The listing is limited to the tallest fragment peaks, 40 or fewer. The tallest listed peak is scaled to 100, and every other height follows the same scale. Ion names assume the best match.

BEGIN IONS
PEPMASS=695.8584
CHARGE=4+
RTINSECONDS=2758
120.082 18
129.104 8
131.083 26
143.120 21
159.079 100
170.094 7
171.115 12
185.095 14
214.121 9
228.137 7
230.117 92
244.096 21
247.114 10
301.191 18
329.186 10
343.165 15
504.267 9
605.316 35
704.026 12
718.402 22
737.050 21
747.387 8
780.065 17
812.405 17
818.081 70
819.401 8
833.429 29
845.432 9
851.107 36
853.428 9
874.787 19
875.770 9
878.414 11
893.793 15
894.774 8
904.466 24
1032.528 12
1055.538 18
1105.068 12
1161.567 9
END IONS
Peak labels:
imm. F: 120.082
a(2): 131.083
internal AV-CO: 143.120
b(2): 159.079
internal AV: 171.115
internal VN: 214.121
internal GAV: 228.137
b(3): 230.117
internal NE: 244.096
y(2): 247.114
a(4): 301.191
b(4): 329.186
internal VNE: 343.165
y(4): 504.267
y(5): 605.316
y(18)+++: 704.026
y(6): 718.402
y(19)+++: 737.050
y(20)+++: 780.065
y(21)+++: 818.081
y(7): 833.429
b(23)+++: 845.432
y(22)+++: 851.107
y(15)++: 853.428
y(23)+++: 874.787
y(24)+++: 893.793
y(8): 904.466
y(9): 1032.528
y(18)++: 1055.538
y(19)++: 1105.068
y(10): 1161.567
Sequence: TGAVNEVTFRPGDKFEQADITTRPM
Match probability: 99%
PTMs: none
Molecular formula: C120H190N34O40S
Error: +16.0 ppm
Share of listed intensity explained: 89%
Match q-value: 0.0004
Cleavage: one end was not made by the enzyme

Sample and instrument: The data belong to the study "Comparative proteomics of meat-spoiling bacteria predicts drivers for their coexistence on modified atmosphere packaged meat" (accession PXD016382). Recorded for this sample: material: bacterial cells; medium: meat simulation medium; time: exponential growth phase. Peptides were produced with trypsin as the protease. Spectra from Q Exactive HF-X, fragmentation method HCD.